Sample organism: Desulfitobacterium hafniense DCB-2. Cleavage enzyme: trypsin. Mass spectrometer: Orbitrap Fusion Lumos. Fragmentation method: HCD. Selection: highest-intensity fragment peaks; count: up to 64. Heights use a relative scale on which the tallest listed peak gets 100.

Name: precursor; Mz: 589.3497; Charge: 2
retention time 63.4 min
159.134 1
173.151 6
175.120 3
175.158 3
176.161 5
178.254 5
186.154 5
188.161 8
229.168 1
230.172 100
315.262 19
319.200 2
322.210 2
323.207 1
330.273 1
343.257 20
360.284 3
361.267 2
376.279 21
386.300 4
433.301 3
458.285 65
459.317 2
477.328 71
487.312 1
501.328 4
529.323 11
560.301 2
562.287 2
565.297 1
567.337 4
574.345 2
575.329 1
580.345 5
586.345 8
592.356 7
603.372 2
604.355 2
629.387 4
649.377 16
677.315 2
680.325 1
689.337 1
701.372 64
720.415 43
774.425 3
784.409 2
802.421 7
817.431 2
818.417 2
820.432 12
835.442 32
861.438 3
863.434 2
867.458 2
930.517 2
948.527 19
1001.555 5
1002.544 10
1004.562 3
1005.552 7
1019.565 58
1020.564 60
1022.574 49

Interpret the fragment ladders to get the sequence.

In neutral form, the 2+ precursor at m/z 589.3497 has a mass of 1176.685 Da.

With water plus a proton (19.018) as the starting point, the y ladder from the C-terminus reads:
y1 376.279: +357.261 = K(+229.16)
y2 477.328: +101.049 = T
y3 592.356: +115.028 = D
y4 649.377: +57.021 = G
y5 720.415: +71.038 = A
y6 835.442: +115.027 = D
Spacing between the final y ion and MH+: 342.25 = L/I with the terminal +229.16

b ladder, starting at 1.007 for a proton, read from the N-terminus:
b1 343.257: +342.250 = L/I with the terminal +229.16
b2 458.285: +115.028 = D
b3 529.323: +71.038 = A
b4 586.345: +57.022 = G
b5 701.372: +115.027 = D
b6 802.421: +101.049 = T
What remains between the final b ion and the whole peptide (MH+, less water)? 357.26 = K(+229.16)

Answer: the peptide is [+229.1629]-LDAGDTK[+229.1629], with calculated mass 1176.676 Da. Caveat: nothing in these steps tells L from I.

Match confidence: high
Fragment ions: cleaved tag at 230.172, a1 at 315.262, b1 at 343.257, y1 at 376.279, b2 at 458.285, y2-H2O at 459.317, y2 at 477.328, a3 at 501.328, b3 at 529.323, y3-H2O at 574.345, y3-NH3 at 575.329, prec-H2O^2 at 580.345, b4 at 586.345, y3 at 592.356, y4 at 649.377, b5 at 701.372, y5 at 720.415, a6 at 774.425, b6-H2O at 784.409, b6 at 802.421, y6-H2O at 817.431, y6-NH3 at 818.417, y6 at 835.442